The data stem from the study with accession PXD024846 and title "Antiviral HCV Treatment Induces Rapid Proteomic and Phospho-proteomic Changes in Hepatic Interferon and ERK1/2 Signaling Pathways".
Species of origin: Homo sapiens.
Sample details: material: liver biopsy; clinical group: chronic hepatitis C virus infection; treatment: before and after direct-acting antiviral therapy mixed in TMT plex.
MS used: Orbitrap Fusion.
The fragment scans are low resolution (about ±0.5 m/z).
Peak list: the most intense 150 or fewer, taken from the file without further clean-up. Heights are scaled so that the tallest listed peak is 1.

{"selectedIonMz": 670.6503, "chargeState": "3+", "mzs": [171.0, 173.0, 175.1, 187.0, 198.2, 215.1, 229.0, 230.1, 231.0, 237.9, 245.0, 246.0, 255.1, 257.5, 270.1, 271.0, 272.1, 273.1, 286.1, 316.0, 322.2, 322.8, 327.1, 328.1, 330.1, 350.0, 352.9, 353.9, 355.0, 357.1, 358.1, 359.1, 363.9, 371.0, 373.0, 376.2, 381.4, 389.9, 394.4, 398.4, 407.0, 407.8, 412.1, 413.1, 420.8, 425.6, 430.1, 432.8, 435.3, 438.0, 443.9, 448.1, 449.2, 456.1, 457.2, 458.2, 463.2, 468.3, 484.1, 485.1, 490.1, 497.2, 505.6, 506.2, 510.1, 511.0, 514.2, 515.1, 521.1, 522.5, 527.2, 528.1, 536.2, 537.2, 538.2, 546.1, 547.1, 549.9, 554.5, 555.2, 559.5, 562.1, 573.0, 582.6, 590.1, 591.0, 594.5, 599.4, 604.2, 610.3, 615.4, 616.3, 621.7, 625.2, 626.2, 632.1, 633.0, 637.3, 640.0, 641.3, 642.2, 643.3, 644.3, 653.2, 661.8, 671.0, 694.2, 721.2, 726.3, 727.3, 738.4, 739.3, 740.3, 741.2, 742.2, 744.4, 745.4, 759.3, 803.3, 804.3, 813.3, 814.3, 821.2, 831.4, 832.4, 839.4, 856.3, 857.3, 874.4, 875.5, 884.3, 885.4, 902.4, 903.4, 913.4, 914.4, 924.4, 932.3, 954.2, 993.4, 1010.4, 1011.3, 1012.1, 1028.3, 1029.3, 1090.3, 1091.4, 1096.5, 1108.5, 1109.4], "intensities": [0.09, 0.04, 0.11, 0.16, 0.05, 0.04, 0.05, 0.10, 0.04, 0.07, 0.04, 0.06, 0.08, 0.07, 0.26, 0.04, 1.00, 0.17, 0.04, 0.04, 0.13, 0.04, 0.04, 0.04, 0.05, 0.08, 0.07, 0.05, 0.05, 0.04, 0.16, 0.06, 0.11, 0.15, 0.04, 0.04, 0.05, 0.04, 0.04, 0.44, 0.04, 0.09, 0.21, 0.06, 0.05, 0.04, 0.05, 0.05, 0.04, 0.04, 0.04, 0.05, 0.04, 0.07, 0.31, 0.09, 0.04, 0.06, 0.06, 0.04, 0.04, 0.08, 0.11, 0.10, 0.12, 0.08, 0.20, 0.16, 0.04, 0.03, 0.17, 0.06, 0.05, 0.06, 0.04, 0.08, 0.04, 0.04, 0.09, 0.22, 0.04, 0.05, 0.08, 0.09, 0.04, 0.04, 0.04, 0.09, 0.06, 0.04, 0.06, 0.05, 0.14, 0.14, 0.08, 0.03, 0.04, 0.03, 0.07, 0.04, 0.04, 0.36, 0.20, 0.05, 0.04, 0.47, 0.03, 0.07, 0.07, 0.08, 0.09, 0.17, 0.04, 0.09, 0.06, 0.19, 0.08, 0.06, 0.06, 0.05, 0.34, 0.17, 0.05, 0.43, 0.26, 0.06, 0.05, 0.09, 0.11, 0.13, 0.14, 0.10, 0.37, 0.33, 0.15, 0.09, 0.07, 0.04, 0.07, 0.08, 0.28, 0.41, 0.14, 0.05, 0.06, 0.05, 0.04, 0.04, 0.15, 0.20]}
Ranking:
1) (+229.16)-QVGETSAPGDTLDGT(+79.97)PR (98%)
PTMs: a TMT 6/10/11-plex tag on the N-terminus and phosphorylation on T15 | Chemical formula: C77[13C]4H134N22[15N]O34P | Theoretical neutral mass: 2008.9306 Da | Precursor error: -0.7 ppm | Source protein: Rho guanine nucleotide exchange factor 12 (ARHGEF12, Q9NZN5) | Position in protein: 689-705 | Measured neutral mass: 2008.929 Da | Stretches of unproven order: G9-D13, G14-T15
Interpreted peaks:
175.1  y(1)
272.1  y(2)
510.1  y(4)
1011.3  y(9)
506.2  y(9)²⁺
1108.5  y(10)
555.2  y(10)²⁺
358.1  b(1)
457.2  b(2)
514.2  b(3)
643.3  b(4)
744.4  b(5)
831.4  b(6)
902.4  b(7)
412.1  y(4)-H3PO4
527.2  y(5)-H3PO4
741.2  y(7)-H3PO4
856.3  y(8)-H3PO4
913.4  y(9)-H3PO4
1010.4  y(10)-H3PO4
726.3  b(5)-H2O
813.3  b(6)-H2O
330.1  a(1)
874.4  a(7)
497.2  b(3)-NH3 or y(9)-H2O²⁺
413.1  y(4)-H3PO4 13C
458.2  b(2) 13C
528.1  y(5)-H3PO4 13C
644.3  b(4) 13C
742.2  y(7)-H3PO4 13C
745.4  b(5) 13C
832.4  b(6) 13C
914.4  y(9)-H3PO4 13C
1012.1  y(9) 13C